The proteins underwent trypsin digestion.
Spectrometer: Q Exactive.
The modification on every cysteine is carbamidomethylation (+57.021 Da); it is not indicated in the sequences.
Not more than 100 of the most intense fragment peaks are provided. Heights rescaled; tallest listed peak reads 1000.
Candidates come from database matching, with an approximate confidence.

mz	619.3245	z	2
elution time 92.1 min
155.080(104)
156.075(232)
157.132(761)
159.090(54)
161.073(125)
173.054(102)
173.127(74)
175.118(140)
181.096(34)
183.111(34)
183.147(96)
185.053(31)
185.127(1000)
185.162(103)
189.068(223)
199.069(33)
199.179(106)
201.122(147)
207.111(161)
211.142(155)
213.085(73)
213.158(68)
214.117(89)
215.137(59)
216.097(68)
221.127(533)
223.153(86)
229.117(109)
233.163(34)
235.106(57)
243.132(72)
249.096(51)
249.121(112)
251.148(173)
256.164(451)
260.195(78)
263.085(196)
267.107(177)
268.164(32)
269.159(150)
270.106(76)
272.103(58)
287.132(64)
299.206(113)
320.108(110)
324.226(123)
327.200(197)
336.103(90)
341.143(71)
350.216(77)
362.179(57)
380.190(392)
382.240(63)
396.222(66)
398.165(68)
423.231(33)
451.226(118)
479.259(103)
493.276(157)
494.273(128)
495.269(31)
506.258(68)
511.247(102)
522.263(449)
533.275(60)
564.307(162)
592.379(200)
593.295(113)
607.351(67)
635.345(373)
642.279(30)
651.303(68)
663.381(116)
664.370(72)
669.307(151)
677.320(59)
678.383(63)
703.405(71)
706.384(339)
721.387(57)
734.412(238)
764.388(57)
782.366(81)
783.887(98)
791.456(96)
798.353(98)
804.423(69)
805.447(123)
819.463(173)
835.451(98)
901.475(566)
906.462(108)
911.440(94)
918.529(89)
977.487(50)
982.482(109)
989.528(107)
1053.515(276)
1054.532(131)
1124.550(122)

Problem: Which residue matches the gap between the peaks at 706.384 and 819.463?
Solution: Peak-to-peak difference 113.079; matches leucine or isoleucine (L/I), residue mass 113.084.

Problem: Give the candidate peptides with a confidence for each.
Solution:
1. LAAAIEHIVGDE (99%)

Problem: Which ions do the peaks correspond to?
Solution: 157.132 a2; 185.127 b2; 214.117 AAA internal; 256.164 b3; 263.085 y2; 299.206 a4; 320.108 y3; 327.200 b4; 350.216 HIV internal; 362.179 IEH-H2O internal; 380.190 IEH internal; 451.226 AIEH internal; 479.259 EHIV internal; 493.276 IEHI internal; 651.303 y6-H2O; 706.384 b7; 798.353 y7; 819.463 b8; 911.440 y8; 918.529 b9; 982.482 y9; 1053.515 y10; 1124.550 y11

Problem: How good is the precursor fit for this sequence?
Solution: With a calculated m/z of 619.3248, the error comes to -0.5 ppm.

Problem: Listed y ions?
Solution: y2, y3, y7, y8, y9, y10 and y11.